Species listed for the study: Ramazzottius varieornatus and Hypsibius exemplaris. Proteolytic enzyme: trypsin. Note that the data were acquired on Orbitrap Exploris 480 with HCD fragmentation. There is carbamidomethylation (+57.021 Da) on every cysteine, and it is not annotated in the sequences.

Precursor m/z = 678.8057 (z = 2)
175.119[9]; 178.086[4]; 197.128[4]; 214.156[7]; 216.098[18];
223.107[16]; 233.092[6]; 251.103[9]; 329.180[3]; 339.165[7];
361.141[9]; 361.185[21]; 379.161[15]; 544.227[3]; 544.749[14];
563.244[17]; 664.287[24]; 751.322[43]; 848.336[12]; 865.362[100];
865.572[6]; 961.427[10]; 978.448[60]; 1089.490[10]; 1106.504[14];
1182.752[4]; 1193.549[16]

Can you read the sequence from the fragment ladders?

Precursor m/z 678.8057 at 2+ works out to 1355.597 Da neutral mass.

In the y series, reading runs from the C-terminus and begins at water plus a proton (19.018):
y1 175.119: +156.101 = R
y? 361.185: +186.066 = a gap consistent with W, or A + D, or E + G
y? 563.244: +202.059 = a gap consistent with A + M, or D + S
y? 664.287: +101.043 = T
y? 751.322: +87.035 = S
y? 865.362: +114.040 = N
y? 978.448: +113.086 = L/I
y? 1106.504: +128.056 = Q
y? 1193.549: +87.045 = S
Going from the last y ion to the whole peptide (MH+): 163.06 = Y

From a start of one proton (1.007), the b ions read from the N-terminal end:
b2 251.103: +250.096 = a gap consistent with S + Y
b3 379.161: +128.058 = Q

These singly charged ions give only part of the sequence: YSQLNST(202.059 Da)(186.066 Da)R. L stands for leucine or isoleucine, which have the same mass.

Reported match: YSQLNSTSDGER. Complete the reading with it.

202.059: SD, 202.059 by calculation
186.066: GE, 186.064 by calculation
Calculated mass 1355.595 Da; observed 1355.597 Da.

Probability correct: 0.99
Labelled peaks:
175.119 → y1
216.098 → internal SQ
223.107 → a2
233.092 → b2-H2O
251.103 → b2
329.180 → internal SQL
361.185 → y3
379.161 → b3
544.749 → y10-H2O(2+)
563.244 → y5
664.287 → y6
751.322 → y7
848.336 → y8-NH3
865.362 → y8
961.427 → y9-NH3
978.448 → y9
1089.490 → y10-NH3
1106.504 → y10
1193.549 → y11